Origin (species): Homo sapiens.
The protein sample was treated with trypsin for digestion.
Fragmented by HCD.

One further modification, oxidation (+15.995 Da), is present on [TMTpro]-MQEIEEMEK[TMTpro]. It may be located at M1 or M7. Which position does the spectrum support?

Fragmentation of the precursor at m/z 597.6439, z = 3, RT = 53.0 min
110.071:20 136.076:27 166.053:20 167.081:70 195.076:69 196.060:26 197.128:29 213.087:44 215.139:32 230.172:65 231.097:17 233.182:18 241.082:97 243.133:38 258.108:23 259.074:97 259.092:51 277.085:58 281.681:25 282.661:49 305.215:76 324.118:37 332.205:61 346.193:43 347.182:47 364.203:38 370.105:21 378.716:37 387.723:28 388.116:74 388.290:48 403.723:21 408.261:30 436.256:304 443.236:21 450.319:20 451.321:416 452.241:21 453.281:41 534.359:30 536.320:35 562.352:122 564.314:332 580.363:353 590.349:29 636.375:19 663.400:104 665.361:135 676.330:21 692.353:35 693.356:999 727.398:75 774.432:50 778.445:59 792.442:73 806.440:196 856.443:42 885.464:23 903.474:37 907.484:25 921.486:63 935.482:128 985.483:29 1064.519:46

The modification lies on M7, hence [TMTpro]-MQEIEEM[Oxidation]EK[TMTpro]. For b1+ at 436.256, b2+ at 564.314 and b3+ at 693.356, M7 gives a match and placement on M1 gives none.

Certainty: almost certain, 99%
Annotated peaks: b3+ = 693.36, y1+ = 451.32, y2+ = 580.36, b2+ = 564.31, b1+ = 436.26, b4+ = 806.44, a3+ = 665.36, b5+ = 935.48, y2-H2O+ = 562.35, y3-CH4SO+ = 663.40, internal EE-H2O = 241.08, internal EM[Oxidation]-H2O = 259.07, whole tag = 305.22, y3+ = 727.40, y4-CH4SO+ = 792.44, y5-CH4SO+ = 921.49, y3-CH4SO++ = 332.21, a4+ = 778.45, internal EM[Oxidation] = 277.09, internal EE = 259.09, b6+ = 1064.52, y4+ = 856.44, y3++ = 364.20, internal EI = 243.13, a2+ = 536.32, internal EI-CO = 215.14, a1+ = 408.26, y5+ = 985.48, a5+ = 907.48, y2-H2O++ = 281.68, internal QE = 258.11, b3-NH3+ = 676.33, internal EE-CO = 231.10